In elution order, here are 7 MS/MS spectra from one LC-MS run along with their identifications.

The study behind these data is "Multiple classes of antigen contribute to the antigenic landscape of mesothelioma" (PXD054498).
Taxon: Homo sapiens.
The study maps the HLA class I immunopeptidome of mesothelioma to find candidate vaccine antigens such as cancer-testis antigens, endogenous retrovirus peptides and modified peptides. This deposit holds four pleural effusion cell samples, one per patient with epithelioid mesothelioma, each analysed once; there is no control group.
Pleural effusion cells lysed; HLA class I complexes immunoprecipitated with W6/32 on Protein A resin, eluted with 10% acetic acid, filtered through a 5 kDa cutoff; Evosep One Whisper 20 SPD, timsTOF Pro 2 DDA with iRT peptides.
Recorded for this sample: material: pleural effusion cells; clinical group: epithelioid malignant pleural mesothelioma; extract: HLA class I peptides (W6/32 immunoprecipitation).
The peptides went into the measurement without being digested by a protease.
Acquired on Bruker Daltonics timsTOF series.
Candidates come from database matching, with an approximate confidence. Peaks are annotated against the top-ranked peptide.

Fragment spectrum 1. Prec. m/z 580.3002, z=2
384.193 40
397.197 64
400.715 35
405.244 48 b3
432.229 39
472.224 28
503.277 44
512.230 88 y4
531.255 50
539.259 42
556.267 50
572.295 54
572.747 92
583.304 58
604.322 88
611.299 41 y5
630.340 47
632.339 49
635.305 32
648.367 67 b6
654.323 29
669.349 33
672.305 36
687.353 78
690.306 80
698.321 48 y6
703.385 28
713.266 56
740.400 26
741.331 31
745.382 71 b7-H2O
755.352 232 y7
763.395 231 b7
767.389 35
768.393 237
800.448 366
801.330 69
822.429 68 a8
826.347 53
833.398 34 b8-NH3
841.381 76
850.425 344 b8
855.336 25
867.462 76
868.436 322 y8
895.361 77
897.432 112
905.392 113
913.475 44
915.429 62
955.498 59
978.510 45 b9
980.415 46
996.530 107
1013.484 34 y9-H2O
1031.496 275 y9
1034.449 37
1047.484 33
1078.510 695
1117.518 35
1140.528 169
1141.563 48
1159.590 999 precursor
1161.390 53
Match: KYLGSVDSKY
Probability correct: 99%
Elemental formula: C53H82N12O17; Intensity explained: 43%; Protein's organism: Homo sapiens

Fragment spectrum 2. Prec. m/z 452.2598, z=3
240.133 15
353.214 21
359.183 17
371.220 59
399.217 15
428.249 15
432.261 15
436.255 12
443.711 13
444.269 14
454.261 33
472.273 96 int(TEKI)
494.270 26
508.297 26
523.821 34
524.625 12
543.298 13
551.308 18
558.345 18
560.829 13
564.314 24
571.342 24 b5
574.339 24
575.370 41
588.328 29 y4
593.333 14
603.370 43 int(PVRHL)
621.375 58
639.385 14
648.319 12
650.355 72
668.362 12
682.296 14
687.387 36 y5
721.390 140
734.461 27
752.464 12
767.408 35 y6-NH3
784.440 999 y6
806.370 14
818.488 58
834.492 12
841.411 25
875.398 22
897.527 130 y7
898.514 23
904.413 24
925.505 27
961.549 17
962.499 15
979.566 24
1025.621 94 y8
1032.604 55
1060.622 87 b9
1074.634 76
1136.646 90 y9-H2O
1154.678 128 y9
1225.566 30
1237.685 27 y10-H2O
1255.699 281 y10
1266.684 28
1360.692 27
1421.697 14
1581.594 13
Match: VTEKIPVRHLY
Probability correct: 99%
Elemental formula: C63H103N17O16; Intensity explained: 61%; Protein's organism: Homo sapiens
Probably co-isolated: SPAGVRTAF [z=2] - y4 494.270, y5 593.333, y6 650.355, y7 721.390

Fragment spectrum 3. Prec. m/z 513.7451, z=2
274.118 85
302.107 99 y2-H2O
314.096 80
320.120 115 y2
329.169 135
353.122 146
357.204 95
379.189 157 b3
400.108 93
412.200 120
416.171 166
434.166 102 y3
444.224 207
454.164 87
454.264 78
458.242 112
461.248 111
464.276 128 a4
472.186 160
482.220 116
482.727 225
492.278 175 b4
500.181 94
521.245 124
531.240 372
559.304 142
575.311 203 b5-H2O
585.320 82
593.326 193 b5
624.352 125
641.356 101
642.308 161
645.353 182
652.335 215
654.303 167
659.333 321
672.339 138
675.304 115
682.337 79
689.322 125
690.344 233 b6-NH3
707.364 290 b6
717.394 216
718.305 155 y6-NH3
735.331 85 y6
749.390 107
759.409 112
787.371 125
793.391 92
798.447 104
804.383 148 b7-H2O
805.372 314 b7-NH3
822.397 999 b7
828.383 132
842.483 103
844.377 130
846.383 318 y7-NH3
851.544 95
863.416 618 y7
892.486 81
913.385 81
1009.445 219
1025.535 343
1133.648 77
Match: YKSLTNDW
Probability correct: 99%
Elemental formula: C47H67N11O15; Intensity explained: 40%

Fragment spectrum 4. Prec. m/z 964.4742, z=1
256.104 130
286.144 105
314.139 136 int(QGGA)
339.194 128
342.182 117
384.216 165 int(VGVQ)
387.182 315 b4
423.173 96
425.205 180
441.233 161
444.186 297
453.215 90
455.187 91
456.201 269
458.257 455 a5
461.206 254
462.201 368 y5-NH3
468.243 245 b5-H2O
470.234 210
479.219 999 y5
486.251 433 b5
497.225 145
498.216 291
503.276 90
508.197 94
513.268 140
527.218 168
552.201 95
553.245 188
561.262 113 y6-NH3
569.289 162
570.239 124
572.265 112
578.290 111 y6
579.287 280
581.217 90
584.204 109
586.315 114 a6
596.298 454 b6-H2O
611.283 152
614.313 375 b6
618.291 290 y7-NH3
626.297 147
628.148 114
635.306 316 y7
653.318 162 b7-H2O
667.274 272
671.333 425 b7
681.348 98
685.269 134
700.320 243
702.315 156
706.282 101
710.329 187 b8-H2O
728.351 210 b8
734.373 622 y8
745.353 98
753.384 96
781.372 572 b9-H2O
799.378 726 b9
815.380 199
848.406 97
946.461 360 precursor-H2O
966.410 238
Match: TEVGVQGGAF
Probability correct: 99%
Elemental formula: C42H65N11O15; Intensity explained: 56%; Protein's organism: Homo sapiens

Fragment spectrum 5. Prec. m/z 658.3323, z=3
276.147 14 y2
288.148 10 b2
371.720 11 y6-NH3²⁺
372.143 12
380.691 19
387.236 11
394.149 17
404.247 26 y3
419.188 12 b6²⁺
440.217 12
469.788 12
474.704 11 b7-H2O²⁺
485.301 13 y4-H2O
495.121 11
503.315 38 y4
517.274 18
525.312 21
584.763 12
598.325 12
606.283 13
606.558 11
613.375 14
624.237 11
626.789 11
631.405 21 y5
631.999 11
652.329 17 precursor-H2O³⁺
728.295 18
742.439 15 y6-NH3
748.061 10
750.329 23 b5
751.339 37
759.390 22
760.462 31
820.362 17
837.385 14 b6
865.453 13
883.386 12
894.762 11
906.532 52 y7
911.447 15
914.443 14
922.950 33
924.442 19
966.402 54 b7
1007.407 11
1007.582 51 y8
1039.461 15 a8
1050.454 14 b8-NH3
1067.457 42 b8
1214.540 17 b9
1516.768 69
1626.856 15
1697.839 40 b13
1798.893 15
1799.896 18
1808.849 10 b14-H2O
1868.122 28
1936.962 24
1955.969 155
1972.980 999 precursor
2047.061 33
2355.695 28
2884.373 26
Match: MREWFSETFQKVKEK
Probability correct: 99%
Elemental formula: C90H137N23O25S; Intensity explained: 63%; Protein's organism: Homo sapiens

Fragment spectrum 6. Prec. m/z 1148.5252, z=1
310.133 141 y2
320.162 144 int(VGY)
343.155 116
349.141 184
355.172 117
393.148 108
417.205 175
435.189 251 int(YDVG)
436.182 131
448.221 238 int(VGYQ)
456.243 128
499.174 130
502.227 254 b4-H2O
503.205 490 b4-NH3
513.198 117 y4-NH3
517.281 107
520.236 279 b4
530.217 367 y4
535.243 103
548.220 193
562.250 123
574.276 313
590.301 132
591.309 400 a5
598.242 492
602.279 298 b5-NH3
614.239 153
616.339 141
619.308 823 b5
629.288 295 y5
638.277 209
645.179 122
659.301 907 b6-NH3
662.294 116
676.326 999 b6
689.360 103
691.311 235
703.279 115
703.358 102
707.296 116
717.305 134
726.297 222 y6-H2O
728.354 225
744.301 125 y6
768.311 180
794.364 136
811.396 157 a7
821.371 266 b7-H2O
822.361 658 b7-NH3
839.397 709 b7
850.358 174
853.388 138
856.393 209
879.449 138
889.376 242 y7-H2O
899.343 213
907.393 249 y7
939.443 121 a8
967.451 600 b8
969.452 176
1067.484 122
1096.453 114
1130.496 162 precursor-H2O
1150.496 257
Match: QIYDVGYQY
Probability correct: 99%
Elemental formula: C54H73N11O17; Intensity explained: 61%; Protein's organism: Homo sapiens

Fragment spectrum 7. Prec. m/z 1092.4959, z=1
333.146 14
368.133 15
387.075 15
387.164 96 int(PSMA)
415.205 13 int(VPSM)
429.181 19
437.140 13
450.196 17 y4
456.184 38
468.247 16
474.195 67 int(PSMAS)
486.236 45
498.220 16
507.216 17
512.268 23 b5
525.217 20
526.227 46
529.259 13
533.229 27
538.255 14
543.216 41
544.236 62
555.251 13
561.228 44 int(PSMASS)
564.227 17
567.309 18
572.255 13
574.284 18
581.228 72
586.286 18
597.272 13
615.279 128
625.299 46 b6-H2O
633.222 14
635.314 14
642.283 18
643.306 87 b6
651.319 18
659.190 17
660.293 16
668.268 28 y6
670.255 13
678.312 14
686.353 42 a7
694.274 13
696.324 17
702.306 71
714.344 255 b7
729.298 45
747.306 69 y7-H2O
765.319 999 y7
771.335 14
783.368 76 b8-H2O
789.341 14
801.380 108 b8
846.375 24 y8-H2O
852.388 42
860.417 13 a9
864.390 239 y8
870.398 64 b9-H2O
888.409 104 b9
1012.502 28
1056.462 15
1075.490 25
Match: VEVPSMASSW
Probability correct: 99%
Elemental formula: C48H73N11O16S; Intensity explained: 68%; Protein's organism: Homo sapiens